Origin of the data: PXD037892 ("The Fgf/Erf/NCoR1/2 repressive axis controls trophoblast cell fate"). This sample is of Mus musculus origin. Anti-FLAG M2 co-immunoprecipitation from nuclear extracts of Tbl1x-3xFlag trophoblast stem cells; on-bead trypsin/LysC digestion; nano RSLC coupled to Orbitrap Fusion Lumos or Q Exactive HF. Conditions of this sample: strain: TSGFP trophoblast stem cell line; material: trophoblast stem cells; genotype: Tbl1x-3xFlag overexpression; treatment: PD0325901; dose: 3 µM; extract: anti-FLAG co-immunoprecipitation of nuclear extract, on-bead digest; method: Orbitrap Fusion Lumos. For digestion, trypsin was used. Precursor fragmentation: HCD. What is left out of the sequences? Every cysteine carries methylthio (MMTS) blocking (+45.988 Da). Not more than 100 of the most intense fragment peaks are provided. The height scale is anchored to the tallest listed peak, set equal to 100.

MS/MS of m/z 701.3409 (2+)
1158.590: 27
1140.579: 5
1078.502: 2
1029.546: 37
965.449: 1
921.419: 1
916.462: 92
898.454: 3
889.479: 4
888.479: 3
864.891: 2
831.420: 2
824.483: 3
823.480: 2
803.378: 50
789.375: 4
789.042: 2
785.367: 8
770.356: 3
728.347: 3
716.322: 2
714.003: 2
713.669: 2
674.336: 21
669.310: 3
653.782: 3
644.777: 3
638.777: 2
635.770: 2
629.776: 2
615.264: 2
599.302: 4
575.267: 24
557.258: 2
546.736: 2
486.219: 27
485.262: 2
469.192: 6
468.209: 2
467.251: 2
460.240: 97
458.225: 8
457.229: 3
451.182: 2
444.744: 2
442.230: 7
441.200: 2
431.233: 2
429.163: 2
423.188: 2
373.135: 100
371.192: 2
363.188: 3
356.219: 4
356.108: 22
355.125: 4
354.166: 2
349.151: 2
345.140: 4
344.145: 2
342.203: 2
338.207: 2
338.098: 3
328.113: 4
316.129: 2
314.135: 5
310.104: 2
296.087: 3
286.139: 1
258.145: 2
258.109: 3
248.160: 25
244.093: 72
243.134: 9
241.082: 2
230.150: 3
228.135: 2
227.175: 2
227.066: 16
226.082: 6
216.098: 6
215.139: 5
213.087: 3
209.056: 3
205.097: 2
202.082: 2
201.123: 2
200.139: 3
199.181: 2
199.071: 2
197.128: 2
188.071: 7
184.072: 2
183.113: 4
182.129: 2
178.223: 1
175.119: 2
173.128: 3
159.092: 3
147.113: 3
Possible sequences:
  DQEIIEVDPDTK	very strong
Mods: none
Explained intensity: 86%
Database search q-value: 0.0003
Observed mass: 1400.667 Da
Termini: one end was not made by the enzyme
Fragment ions: {"y1": 147.113, "y2": 248.160, "y3": 363.188, "y4": 460.240, "y5": 575.267, "y6": 674.336, "y7": 803.378, "y8": 916.462, "y9": 1029.546, "y10": 1158.590, "b2": 244.093, "b3": 373.135, "b4": 486.219, "b5": 599.302, "b6": 728.347, "y2-H2O": 230.150, "y4-H2O": 442.230, "y5-H2O": 557.258, "y7-H2O": 785.367, "y8-H2O": 898.454, "y10-H2O": 1140.579, "b2-H2O": 226.082, "b2-NH3": 227.066, "b3-H2O": 355.125, "b3-NH3": 356.108, "b4-H2O": 468.209, "b4-NH3": 469.192, "a2": 216.098, "a3": 345.140, "a4": 458.225, "internal-II-CO": 199.181, "internal-DP": 213.087, "internal-EI-CO": 215.139, "internal-II": 227.175, "internal-EI": 243.134, "internal-QE": 258.109, "internal-PDT": 314.135, "internal-DPD": 328.113, "internal-EII-H2O": 338.207, "internal-IEV": 342.203, "internal-EVD": 344.145, "internal-EII": 356.219, "internal-QEI": 371.192, "internal-DPDT": 429.163, "internal-EVDP": 441.200, "internal-IEVD": 457.229, "internal-EIIE": 485.262}